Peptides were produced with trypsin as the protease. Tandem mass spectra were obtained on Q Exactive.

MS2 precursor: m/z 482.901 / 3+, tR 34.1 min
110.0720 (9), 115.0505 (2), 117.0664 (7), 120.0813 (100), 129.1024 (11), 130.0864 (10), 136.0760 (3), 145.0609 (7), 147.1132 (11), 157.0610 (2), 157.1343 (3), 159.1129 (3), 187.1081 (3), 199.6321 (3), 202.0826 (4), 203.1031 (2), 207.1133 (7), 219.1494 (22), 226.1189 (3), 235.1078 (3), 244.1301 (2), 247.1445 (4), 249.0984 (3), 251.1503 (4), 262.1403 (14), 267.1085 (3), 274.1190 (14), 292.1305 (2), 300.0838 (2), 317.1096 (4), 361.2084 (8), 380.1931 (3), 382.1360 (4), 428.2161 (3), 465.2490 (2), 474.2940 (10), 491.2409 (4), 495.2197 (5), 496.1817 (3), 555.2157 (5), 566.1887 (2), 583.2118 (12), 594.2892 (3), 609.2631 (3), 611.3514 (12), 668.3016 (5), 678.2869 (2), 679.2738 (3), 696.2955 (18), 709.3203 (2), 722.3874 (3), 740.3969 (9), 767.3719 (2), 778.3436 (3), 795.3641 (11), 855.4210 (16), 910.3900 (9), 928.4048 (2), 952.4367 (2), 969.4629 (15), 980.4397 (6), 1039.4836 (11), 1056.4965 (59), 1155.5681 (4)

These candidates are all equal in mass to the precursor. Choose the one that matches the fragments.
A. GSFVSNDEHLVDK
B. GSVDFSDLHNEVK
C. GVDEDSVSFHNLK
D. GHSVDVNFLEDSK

GSFVSNDEHLVDK, labeled A. The number of matched b and y ions is 13 for A, 3 for B, 1 for C and 3 for D.

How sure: confident
Assignments: 110.0720 imm. H, 117.0664 a2, 120.0813 imm. F, 129.1024 y1-H2O, 130.0864 y1-NH3, 145.0609 b2, 147.1132 y1, 159.1129 internal VS-CO, 187.1081 internal VS, 202.0826 internal SN, 207.1133 internal SF-CO, 219.1494 internal FV-CO, 235.1078 internal SF, 244.1301 y2-H2O, 247.1445 internal FV, 249.0984 internal EH-H2O, 251.1503 internal HL, 262.1403 y2, 267.1085 internal EH, 274.1190 b3-H2O, 292.1305 b3, 317.1096 internal SND, 361.2084 y3, 380.1931 internal EHL, 382.1360 internal DEH, 428.2161 y7 2+, 465.2490 internal HLVD, 474.2940 y4, 495.2197 internal DEHL, 496.1817 internal NDEH, 611.3514 y5, 722.3874 y6-H2O, 740.3969 y6, 855.4210 y7, 952.4367 y8-NH3, 969.4629 y8, 1056.4965 y9, 1155.5681 y10